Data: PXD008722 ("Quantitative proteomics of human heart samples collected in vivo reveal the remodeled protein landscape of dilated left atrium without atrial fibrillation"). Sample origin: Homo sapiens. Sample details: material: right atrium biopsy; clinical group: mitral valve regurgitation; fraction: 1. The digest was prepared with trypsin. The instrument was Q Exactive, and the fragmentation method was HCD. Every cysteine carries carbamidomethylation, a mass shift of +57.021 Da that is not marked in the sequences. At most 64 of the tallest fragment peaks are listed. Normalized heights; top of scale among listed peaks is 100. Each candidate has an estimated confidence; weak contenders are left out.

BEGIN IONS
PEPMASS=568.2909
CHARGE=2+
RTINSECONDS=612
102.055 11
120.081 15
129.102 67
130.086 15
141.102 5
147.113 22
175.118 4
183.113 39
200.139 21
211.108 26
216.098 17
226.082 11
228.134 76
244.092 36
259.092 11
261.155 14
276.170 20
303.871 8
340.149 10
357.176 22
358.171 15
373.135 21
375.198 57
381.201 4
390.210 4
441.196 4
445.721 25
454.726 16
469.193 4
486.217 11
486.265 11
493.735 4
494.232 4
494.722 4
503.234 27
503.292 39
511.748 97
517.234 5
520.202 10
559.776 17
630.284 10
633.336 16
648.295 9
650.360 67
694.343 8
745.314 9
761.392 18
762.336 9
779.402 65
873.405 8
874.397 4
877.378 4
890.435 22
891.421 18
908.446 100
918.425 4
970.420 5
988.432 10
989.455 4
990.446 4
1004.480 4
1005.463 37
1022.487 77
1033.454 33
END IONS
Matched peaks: 102.055: Imm-E, 120.081: Imm-F, 129.102: y1-H2O+, 130.086: y1-NH3+, 147.113: y1+, 200.139: a2+, 211.108: b2-NH3+, 216.098: int. NE-CO, 226.082: int. NE-H2O, 228.134: b2+, 244.092: int. NE, 259.092: int. EE, 261.155: y2+, 276.170: int. FK, 340.149: b3-NH3+, 357.176: b3+, 358.171: y3-NH3+, 373.135: int. NEE, 375.198: y3+, 390.210: int. FKN, 445.721: y7-H2O++, 454.726: y7++, 469.193: b4-NH3+, 486.217: b4+, 486.265: y4-NH3+, 503.234: y8-NH3++, 503.292: y4+, 511.748: y8++, 520.202: int. NEEF, 559.776: precursor-NH3++, 633.336: y5-NH3+, 650.360: y5+, 779.402: y6+, 890.435: y7-H2O+, 891.421: y7-NH3+, 908.446: y7+, 1004.480: y8-H2O+, 1005.463: y8-NH3+, 1022.487: y8+
Peptide matches:
1. INEEFKNNK (firm)
Molecular formula: C49H78N14O17
Theoretical neutral mass: 1134.5669 Da
Bond coverage: 8 of 8
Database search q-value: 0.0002
Source protein: Complex III assembly factor LYRM7 (LYRM7, Q5U5X0)
Location: 36-44
Species: Homo sapiens
Measured neutral mass: 1134.567 Da